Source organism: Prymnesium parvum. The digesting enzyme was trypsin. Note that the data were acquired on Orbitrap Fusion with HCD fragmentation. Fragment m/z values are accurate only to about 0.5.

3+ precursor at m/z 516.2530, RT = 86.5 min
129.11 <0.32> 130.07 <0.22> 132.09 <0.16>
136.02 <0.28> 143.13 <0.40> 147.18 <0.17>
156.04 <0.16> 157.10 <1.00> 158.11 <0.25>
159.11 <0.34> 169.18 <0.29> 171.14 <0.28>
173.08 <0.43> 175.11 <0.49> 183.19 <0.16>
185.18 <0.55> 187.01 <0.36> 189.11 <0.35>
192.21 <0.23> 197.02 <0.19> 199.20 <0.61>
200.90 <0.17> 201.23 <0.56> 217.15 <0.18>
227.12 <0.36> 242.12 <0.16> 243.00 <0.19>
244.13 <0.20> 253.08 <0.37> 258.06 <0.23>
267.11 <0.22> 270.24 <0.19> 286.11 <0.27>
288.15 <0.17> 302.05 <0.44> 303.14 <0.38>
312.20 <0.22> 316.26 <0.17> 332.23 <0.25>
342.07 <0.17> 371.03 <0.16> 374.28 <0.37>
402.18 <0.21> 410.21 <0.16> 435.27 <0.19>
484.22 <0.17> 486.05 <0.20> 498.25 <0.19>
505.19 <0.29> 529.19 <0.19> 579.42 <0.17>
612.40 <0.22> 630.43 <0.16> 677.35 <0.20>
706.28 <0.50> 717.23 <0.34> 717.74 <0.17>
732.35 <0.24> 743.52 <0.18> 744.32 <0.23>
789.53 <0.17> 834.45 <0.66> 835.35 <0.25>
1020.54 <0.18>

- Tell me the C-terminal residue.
  R, arginine.

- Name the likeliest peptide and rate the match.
  ALDDALLESNMAGAR (secure)

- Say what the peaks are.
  [(157.10, "a2 or y1-H2O"), (185.18, "b2"), (706.28, "y7"), (175.11, "y1"), (303.14, "y3"), (374.28, "y4"), (253.08, "y5(2+)"), (505.19, "y5"), (286.11, "y3-NH3"), (486.05, "b5")]

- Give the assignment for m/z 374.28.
  The peak at m/z 374.28 comes from y4, that is, the last 4 residues (AGAR), charge 1+.

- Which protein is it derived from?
  Clusterin-associated protein 1 (AB1Y20_018141, A0AB34JN67), residues 314 to 328.